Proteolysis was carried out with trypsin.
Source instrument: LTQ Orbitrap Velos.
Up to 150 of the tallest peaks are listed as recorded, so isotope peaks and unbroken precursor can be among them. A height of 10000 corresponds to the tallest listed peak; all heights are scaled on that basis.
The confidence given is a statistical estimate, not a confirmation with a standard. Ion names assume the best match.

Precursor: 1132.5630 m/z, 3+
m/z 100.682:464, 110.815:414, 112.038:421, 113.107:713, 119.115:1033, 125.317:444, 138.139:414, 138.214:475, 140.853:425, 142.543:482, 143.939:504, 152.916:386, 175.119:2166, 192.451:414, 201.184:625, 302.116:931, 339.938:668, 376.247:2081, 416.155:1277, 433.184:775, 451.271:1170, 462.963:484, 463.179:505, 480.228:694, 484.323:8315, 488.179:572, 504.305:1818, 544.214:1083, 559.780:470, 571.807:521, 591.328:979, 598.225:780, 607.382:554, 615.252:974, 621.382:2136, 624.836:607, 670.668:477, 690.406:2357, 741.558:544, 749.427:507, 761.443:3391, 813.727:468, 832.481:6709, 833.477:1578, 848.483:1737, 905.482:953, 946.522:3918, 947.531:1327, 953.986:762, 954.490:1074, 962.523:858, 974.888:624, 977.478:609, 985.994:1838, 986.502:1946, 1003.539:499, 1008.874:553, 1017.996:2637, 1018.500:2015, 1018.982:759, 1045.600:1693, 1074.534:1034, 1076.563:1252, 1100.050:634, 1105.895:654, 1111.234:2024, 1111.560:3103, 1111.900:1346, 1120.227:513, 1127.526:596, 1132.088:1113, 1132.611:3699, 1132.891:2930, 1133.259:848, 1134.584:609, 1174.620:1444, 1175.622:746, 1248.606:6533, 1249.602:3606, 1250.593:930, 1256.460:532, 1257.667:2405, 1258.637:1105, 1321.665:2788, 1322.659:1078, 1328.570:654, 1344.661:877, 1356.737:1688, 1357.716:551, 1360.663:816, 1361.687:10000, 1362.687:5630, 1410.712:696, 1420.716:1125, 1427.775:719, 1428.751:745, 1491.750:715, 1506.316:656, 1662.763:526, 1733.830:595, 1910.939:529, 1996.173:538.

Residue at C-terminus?
Arginine, symbol R.

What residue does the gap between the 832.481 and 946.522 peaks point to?
A residue mass of 114.043, that of asparagine (N), matches the observed gap of 114.041.

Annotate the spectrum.
  1361.687 b12
  484.323 y4
  832.481 y7
  1248.606 b11
  1362.687 b12 13C
  946.522 y8
  1249.602 b11 13C
  761.443 b5
  1111.560 p-CH4SO+++ 13C
  1321.665 y11
  1017.996 y18++
  1257.667 y11-CH4SO
  690.406 b4
  175.119 y1
  621.382 y5
  376.247 b1
  1111.234 p-CH4SO+++
  1018.500 y18++ 13C
  986.502 y18-CH4SO++ 13C
  985.994 y18-CH4SO++
  504.305 b2
  848.483 b6
  1045.600 y9
  1356.737 y12-CH4SO
  833.477 y7 13C
  1174.620 y10
  1111.900 p-CH4SO+++ 13C2
  947.531 y8 13C
  1076.563 b9
  1420.716 y12
  544.214 int PGM[Oxidation]NQ
  1322.659 y11 13C
  1074.534 y19++
  119.115 reporter
  591.328 b3
  615.252 int PGM[Oxidation]NQA
  905.482 b7
  302.116 int PGM[Oxidation]
  1344.661 b12-NH3
  962.523 b8
  1175.622 y10 13C
  1427.775 y13-CH4SO
  1491.750 y13
  113.107 reporter

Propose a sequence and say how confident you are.
- [iTRAQ8plex]-AQSVASGGNGDLPGM[Oxidation]NQAVM[Oxidation]EVNPNHPIVR | very strong

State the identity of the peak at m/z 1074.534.
It is y19++ at m/z 1074.534: the last 19 residues (LPGMNQAVMEVNPNHPIVR), charge 2+.

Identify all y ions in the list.
y1, y4, y5, y7, y8, y9, y10, y11, y12, y13, y18 and y19.

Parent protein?
Heat shock protein Hsp90 (HSP90, B7GEF7), residues 637 to 666.